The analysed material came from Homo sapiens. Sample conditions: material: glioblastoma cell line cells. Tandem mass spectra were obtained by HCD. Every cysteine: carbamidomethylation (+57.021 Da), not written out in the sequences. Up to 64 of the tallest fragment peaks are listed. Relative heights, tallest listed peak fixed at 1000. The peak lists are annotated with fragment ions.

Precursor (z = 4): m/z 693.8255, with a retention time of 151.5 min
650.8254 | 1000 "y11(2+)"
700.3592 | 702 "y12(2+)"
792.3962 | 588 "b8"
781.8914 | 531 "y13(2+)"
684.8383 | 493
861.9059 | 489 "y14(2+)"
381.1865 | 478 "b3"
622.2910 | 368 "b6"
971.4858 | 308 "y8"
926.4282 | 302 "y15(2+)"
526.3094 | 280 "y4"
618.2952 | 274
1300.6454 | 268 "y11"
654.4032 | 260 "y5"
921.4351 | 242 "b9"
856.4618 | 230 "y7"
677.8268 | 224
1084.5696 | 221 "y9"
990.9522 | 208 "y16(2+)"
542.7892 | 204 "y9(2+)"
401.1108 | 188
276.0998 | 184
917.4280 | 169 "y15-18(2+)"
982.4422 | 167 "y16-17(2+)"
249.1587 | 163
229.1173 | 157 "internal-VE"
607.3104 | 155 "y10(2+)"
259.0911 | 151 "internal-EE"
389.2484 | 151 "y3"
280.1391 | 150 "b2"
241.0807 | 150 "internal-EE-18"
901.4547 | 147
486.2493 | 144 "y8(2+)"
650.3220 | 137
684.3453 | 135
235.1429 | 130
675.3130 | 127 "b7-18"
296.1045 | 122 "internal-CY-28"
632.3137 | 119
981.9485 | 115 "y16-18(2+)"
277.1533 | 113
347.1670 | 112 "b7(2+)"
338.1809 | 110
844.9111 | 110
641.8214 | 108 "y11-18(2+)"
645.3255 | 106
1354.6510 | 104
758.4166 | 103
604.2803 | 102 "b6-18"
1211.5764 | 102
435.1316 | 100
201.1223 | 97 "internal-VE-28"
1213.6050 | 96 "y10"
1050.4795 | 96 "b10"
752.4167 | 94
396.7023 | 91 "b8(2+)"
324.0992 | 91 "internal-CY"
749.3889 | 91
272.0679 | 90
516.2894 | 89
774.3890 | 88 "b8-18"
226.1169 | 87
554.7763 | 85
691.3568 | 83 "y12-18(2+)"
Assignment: (+43.01)-VHTPSGAVEECYVSELDSDKHTIR
Est. probability: 99%
Mods: carbamylation on the N-terminus | Molecular formula: C116H182N34O43S | Intensity explained: 72% | Backbone bonds with an ion: 17 of 23 | Species: Homo sapiens | Measured neutral mass: 2771.273 Da